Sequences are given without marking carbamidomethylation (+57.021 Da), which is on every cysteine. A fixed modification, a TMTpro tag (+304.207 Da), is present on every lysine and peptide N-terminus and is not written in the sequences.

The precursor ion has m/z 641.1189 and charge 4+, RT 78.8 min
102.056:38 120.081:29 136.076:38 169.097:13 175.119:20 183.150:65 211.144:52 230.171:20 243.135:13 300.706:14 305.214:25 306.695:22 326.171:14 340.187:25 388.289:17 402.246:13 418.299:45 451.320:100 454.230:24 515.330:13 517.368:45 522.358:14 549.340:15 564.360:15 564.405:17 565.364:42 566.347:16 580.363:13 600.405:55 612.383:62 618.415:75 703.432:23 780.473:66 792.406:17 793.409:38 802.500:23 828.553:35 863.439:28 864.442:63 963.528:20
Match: LVTPIPLENLEEEPAPLLNR
Certainty: 90%
PTMs: only the fixed ones; Theoretical neutral mass: 2560.4437 Da; Error: +1.1 ppm; Matched intensity: 46%; Order not fixed by the main ion series: P4-I5, P6-E13, P14-A15, L18-N19
Marked peaks:
102.056 38 imm E
120.081 29 ?
136.076 38 ?
169.097 13 ?
175.119 20 y(1)
183.150 65 ?
211.144 52 ?
230.171 20 ?
243.135 13 ?
300.706 14 ?
305.214 25 whole tag
306.695 22 y(5) 2+
326.171 14 ?
340.187 25 internal-PLE
388.289 17 ?
402.246 13 y(3)
418.299 45 b(1)
451.320 100 ?
454.230 24 internal-PLEN
515.330 13 y(4)
517.368 45 b(2)
522.358 14 ?
549.340 15 ?
564.360 15 ?
564.405 17 ?
565.364 42 ?
566.347 16 ?
580.363 13 ?
600.405 55 b(3)-H2O
612.383 62 y(5)
618.415 75 b(3)
703.432 23 ?
780.473 66 y(7)
792.406 17 ?
793.409 38 ?
802.500 23 ?
828.553 35 b(5)
863.439 28 ?
864.442 63 ?
963.528 20 y(17)-H2O 2+

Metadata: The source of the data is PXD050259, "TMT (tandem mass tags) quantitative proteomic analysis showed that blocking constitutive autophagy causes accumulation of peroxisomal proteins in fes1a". This one is from Arabidopsis thaliana. The sample: material: seedlings; medium: MS solid medium. Proteolysis was carried out with trypsin. Fragmentation by HCD; spectra measured on Q Exactive HF.